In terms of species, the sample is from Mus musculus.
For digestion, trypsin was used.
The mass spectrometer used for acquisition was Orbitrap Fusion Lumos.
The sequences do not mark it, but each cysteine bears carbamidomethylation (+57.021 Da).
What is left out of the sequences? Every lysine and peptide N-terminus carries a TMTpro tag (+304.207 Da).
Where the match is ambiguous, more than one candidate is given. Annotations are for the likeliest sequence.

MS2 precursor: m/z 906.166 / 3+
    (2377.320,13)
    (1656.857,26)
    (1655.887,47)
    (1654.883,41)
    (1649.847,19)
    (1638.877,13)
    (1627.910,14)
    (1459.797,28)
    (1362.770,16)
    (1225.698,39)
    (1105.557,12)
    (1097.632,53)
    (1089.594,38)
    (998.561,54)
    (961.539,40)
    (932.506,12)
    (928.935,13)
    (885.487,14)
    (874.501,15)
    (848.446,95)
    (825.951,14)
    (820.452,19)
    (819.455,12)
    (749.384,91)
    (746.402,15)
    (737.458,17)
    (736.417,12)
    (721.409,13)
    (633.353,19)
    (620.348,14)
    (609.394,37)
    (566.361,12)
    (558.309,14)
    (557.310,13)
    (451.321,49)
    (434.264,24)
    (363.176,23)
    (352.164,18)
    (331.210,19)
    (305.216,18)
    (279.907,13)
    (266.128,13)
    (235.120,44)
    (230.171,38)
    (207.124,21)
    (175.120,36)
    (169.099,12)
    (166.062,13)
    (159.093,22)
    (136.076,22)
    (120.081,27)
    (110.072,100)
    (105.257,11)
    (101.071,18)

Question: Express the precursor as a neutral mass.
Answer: Result 2715.476 Da; calc: (m/z − 1.00728) × 3.

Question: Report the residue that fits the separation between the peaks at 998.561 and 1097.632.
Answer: A difference of 99.071 is observed; it matches valine (V), residue mass 99.068.

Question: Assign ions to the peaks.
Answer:
175.12	y1 +R
331.21	y3 +GV
557.31	y5 +PE
885.49	y8 +TNL
998.56	y9 +I
1097.63	y10 +V
1225.70	y11 +Q
1362.77	y12 +H
1459.80	y13 +P
1627.91	y15 +PA
434.26	b1 +E
620.35	b2 +W
749.38	b3 +E
848.45	b4 +V
961.54	b5 +L
1089.59	b6 +Q
746.40	b10(2+)
721.41	y13-18(2+)
820.45	a4
169.10	int(PA)
207.12	int(PH-28)
235.12	int(PH)
266.13	int(HQ)
101.07	imm. Q
110.07	imm. H
159.09	imm. W
305.22	cleaved tag

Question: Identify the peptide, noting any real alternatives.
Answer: EWEVLQPAPHQVITNLPEGVR - high, 99%

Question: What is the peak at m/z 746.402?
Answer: Ion b10(2+) is the peak at m/z 746.402: the first 10 residues (EWEVLQPAPH), charge 2+.

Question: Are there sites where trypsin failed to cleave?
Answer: The peptide contains none.

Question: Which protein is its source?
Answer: Nuclear receptor corepressor 1 (Ncor1, Q60974), residues 1015 to 1035.

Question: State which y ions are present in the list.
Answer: y1, y3, y5, y8, y9, y10, y11, y12, y13 and y15.